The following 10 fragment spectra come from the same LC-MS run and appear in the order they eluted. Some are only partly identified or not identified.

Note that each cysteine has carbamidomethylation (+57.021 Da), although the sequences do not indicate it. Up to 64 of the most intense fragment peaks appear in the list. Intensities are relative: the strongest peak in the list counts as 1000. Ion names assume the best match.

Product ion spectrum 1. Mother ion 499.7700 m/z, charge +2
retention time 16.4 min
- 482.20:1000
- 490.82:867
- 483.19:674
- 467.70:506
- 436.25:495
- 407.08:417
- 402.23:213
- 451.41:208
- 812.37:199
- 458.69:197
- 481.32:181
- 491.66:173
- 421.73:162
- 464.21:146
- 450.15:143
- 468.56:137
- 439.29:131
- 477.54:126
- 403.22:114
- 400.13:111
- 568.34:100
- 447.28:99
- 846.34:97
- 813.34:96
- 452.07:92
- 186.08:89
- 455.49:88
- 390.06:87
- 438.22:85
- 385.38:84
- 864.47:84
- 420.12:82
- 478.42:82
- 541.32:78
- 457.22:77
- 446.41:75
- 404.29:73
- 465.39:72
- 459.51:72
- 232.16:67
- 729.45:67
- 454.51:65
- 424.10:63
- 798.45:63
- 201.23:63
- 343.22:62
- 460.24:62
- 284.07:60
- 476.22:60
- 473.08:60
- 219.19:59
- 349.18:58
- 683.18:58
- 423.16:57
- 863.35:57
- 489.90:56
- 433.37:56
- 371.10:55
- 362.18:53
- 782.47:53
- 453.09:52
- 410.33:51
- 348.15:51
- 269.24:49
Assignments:
568.34,y4
798.45,y6
464.21,y7²⁺
201.23,b2
846.34,b7
269.24,y2-H2O
490.82,precursor-H2O²⁺
Proposed sequence: AEDDM(ox)K(+6)K(+6)K(+6)
Probability correct: 0.70

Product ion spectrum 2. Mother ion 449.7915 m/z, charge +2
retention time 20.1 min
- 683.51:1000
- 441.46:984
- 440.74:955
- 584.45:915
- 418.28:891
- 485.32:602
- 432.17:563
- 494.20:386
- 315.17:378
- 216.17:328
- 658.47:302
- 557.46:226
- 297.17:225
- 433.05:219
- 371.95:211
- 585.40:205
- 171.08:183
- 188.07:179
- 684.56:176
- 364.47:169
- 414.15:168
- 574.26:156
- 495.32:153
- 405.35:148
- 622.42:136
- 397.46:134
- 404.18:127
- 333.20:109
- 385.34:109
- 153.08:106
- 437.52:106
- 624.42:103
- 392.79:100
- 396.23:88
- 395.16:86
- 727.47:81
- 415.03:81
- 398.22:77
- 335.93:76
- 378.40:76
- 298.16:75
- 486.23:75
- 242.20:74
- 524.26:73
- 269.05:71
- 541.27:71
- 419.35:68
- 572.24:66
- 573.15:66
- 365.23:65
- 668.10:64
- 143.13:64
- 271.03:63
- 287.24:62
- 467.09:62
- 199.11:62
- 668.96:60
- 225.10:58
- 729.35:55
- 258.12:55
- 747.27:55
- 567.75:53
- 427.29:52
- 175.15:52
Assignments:
153.08,y1
485.32,y4
584.45,y5
683.51,y6
392.79,y7²⁺
216.17,b2
315.17,b3
414.15,b4
199.11,b2-NH3
297.17,b3-H2O
396.23,b4-H2O
729.35,b7-NH3
188.07,a2
440.74,precursor-H2O²⁺
486.23,y4 13C
585.40,y5 13C
684.56,y6 13C
Proposed sequence: NTVVPTK(+6)K(+6)
Probability correct: 0.99
Calculated monoisotopic mass: 897.5686 Da | Bond coverage: 5 of 7

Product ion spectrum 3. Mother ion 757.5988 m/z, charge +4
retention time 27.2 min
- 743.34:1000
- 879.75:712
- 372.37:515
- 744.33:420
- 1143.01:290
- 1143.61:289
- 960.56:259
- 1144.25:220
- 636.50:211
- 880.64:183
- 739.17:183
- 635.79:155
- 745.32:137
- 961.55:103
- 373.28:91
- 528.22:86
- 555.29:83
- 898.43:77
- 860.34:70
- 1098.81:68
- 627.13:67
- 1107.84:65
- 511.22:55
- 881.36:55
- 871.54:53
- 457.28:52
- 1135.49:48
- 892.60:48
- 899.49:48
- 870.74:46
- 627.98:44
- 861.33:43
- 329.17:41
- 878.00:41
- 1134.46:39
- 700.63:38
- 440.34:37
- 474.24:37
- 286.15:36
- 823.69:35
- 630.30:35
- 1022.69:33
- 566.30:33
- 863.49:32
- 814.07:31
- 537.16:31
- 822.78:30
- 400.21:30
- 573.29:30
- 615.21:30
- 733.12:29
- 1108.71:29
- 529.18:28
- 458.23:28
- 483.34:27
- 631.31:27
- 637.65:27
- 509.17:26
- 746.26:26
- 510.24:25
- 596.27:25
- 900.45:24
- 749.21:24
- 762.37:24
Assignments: none
Proposed sequence: unidentified

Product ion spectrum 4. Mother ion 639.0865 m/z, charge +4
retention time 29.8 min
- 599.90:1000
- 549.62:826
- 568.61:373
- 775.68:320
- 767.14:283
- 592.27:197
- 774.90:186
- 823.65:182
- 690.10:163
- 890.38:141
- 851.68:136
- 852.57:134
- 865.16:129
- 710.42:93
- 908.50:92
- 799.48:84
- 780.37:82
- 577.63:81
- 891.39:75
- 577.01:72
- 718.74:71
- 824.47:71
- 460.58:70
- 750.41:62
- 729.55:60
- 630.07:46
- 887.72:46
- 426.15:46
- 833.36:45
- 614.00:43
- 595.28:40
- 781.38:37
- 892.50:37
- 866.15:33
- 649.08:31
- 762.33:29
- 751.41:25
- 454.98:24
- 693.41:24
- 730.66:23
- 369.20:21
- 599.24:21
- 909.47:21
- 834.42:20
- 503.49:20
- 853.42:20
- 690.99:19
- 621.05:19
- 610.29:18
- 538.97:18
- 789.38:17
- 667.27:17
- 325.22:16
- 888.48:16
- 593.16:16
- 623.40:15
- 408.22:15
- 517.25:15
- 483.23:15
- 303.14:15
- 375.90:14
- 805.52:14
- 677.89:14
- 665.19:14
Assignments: none
Proposed sequence: not identified

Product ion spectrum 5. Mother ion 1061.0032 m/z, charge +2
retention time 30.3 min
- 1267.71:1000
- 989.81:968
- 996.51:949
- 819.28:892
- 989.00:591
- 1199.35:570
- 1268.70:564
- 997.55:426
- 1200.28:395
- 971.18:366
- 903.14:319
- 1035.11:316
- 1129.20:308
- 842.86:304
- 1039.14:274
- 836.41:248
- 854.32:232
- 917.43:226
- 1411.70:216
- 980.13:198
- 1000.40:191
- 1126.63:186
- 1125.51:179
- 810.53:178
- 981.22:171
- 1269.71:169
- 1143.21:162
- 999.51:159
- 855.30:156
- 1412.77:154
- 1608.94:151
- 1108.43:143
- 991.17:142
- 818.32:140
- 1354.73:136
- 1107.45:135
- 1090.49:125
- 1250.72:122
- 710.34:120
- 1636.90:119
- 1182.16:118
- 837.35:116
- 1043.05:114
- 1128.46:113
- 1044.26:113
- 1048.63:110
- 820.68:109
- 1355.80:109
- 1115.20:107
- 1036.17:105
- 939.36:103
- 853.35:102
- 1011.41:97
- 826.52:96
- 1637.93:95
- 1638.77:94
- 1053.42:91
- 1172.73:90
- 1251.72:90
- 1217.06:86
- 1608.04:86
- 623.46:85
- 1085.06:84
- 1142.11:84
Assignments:
826.52,y8
996.51,y10
1267.71,y13
1354.73,y14
1411.70,y15
1636.90,y18
819.28,y18²⁺
989.00,y22²⁺
710.34,b9
854.32,b11
1125.51,b14
836.41,b11-H2O
1107.45,b14-H2O
837.35,b11-H2O 13C
855.30,b11 13C
997.55,y10 13C
1268.70,y13 13C
1355.80,y14 13C
1412.77,y15 13C
1637.93,y18 13C
Proposed sequence: GSPGADGPAGSP(ox)GTP(ox)GPQGIAGQR
Probability correct: 0.40

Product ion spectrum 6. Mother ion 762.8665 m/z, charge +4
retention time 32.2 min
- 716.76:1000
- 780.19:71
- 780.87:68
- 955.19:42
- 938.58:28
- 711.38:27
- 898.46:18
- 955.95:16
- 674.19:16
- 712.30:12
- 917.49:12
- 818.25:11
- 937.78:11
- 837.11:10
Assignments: none
Proposed sequence: no confident match

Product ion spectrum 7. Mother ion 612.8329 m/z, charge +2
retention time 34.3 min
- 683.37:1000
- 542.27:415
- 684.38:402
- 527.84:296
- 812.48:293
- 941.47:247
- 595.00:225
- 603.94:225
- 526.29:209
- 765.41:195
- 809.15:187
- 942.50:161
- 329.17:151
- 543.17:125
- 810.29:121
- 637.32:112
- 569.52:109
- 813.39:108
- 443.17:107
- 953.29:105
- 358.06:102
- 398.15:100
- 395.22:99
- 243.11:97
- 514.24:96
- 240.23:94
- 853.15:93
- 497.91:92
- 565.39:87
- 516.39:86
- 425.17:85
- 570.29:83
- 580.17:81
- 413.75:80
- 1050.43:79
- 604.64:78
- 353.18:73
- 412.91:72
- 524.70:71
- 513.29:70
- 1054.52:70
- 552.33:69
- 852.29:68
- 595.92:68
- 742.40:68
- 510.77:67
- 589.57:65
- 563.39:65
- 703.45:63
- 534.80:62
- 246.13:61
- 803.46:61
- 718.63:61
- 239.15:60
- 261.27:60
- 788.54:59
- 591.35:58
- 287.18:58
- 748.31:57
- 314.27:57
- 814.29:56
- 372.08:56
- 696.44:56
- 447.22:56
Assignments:
246.13,y2
513.29,y5
570.29,y6
683.37,y7
812.48,y8
941.47,y9
1054.52,y10
527.84,y10²⁺
563.39,y11²⁺
542.27,b5
1050.43,b11
552.33,y6-H2O
395.22,b4-H2O
637.32,b6-H2O
514.24,a5
603.94,precursor-H2O²⁺
543.17,b5 13C
684.38,y7 13C
813.39,y8 13C
942.50,y9 13C
Proposed sequence: VAIEEP(ox)GPGLAR
Probability correct: 0.70

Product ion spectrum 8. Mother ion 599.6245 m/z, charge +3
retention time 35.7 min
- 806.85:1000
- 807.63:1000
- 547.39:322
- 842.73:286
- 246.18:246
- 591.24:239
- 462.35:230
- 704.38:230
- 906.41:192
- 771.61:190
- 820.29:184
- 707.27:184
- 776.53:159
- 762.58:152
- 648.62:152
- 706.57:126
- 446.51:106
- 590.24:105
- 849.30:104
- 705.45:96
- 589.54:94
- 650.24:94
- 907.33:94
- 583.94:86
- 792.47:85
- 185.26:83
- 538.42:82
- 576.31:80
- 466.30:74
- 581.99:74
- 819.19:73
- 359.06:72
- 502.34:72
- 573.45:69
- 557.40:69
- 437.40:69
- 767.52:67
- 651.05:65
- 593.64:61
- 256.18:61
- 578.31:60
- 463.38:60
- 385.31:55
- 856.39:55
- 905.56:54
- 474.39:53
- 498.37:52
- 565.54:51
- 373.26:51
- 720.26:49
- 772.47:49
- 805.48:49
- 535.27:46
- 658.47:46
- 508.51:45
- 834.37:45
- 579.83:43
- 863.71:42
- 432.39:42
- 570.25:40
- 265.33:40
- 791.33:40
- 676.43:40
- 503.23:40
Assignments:
373.26,y3
502.34,y4
720.26,y6
849.30,y7
650.24,y11²⁺
707.27,y12²⁺
771.61,y13²⁺
806.85,y14²⁺
538.42,y14³⁺
842.73,y15²⁺
185.26,b2
256.18,b3
385.31,b4
498.37,b5
820.29,b8
648.62,b12²⁺
762.58,y13-H2O²⁺
Proposed sequence: LAAELNHAQESMEGYK(+6)
Probability correct: 0.99
Calculated monoisotopic mass: 1795.8506 Da | Bond coverage: 10 of 15

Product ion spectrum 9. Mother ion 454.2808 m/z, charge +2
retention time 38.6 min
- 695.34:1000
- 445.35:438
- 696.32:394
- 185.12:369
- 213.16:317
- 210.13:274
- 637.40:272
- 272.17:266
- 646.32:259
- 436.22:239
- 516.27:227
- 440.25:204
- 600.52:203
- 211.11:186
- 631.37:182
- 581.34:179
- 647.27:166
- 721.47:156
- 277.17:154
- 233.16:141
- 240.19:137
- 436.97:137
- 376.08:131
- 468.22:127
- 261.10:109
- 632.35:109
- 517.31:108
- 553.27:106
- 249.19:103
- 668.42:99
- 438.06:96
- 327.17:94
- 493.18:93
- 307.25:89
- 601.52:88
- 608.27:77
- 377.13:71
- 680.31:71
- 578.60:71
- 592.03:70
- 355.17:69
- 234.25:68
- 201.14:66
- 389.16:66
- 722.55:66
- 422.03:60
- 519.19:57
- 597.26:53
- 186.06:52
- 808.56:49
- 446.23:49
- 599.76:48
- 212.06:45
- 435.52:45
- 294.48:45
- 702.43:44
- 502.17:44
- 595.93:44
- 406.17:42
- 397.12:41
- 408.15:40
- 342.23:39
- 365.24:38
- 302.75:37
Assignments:
240.19,y2
355.17,y3
468.22,y4
581.34,y5
695.34,y6
808.56,y7
213.16,b2
327.17,b3
440.25,b4
553.27,b5
668.42,b6
185.12,a2
445.35,precursor-H2O²⁺
696.32,y6 13C
Proposed sequence: VINLIDSK(+6)
Probability correct: 0.99
Calculated monoisotopic mass: 906.5482 Da | Bond coverage: 6 of 7

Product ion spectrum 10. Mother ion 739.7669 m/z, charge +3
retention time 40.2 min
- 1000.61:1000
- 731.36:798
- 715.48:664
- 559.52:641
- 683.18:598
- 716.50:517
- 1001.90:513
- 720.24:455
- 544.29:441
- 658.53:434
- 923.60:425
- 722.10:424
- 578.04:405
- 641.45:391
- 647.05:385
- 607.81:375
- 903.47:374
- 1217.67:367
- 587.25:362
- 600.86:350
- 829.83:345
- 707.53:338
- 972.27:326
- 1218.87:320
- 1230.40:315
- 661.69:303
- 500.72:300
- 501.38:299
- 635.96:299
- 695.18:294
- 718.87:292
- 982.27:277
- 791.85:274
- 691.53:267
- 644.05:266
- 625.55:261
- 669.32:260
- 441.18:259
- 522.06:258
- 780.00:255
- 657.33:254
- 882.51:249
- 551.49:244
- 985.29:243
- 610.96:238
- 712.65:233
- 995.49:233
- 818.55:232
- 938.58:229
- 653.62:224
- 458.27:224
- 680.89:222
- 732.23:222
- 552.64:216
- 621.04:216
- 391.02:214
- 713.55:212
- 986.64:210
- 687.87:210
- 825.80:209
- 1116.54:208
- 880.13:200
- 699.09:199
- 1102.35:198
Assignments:
715.48,y8
903.47,y10
1000.61,y11
500.72,y11²⁺
551.49,y12²⁺
607.81,y13²⁺
780.00,y16²⁺
880.13,y18²⁺
923.60,y19²⁺
1116.54,b10
1217.67,b11
441.18,b4-H2O
986.64,b9-NH3
587.25,y6 or y18³⁺
1218.87,b11 13C
Proposed sequence: EELSSLK(+6)PILTPSTGAGVGSK(+6)K(+6)
Probability correct: 0.90
Calculated monoisotopic mass: 2216.2762 Da | Bond coverage: 8 of 21

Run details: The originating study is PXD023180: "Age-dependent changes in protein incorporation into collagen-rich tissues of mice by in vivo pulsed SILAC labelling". The sample was prepared from Mus musculus. Experimental condition: treatment: pulsed SILAC heavy lysine diet. Protein digestion was performed with trypsin. Ion dissociation was performed by CID. Fragment tolerance: 0.5 m/z.